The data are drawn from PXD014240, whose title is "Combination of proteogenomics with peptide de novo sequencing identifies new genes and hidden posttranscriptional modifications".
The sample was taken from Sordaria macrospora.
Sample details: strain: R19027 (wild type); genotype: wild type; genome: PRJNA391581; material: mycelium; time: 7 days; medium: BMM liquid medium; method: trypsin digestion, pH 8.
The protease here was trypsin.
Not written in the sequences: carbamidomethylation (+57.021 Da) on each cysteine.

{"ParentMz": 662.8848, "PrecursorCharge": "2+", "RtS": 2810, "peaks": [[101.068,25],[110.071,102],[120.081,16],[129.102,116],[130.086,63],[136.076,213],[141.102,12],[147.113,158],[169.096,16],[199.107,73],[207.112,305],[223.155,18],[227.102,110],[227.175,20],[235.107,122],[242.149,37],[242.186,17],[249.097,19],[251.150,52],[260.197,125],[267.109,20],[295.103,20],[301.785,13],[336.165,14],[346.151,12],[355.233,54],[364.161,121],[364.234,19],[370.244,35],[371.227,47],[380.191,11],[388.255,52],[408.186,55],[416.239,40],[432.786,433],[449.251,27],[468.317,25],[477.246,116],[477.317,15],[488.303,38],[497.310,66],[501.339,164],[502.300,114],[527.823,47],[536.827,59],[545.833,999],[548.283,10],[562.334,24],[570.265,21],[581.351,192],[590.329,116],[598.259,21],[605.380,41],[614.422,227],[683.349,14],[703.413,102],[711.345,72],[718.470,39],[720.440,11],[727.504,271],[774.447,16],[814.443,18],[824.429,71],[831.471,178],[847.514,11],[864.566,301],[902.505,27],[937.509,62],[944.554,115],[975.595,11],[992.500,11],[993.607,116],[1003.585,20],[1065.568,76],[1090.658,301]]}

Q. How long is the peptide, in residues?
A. The peptide has 11 residues.

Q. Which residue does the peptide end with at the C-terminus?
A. Lysine, written K.

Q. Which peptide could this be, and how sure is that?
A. YAPEHLILQIK (very high, 99%)

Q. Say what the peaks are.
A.
imm H: 110.071
y1-H2O: 129.102
y1-NH3: 130.086
imm Y: 136.076
internal AP-CO: 141.102
y1: 147.113
internal AP: 169.096
internal PE-CO: 199.107
a2: 207.112
internal HL-CO: 223.155
internal PE: 227.102
internal LI: 227.175
b2: 235.107
internal LQ: 242.149
y2-H2O: 242.186
internal EH-H2O: 249.097
internal HL: 251.150
y2: 260.197
internal EH: 267.109
internal PEH-H2O: 346.151
internal ILQ: 355.233
internal PEH: 364.161
internal HLI: 364.234
y3-H2O: 370.244
y3-NH3: 371.227
internal EHL: 380.191
y3: 388.255
y7²⁺: 432.786
internal LILQ: 468.317
internal PEHL: 477.246
internal HLIL: 477.317
y8-H2O²⁺: 488.303
y8²⁺: 497.310
y4: 501.339
y9-H2O²⁺: 536.827
y9²⁺: 545.833
a5: 570.265
y10²⁺: 581.351
internal PEHLI: 590.329
b5: 598.259
y5: 614.422
a6: 683.349
internal PEHLIL: 703.413
b6: 711.345
y6: 727.504
b7: 824.429
y7: 864.566
b8: 937.509
y8-H2O: 975.595
y8: 993.607
b9: 1065.568
y9: 1090.658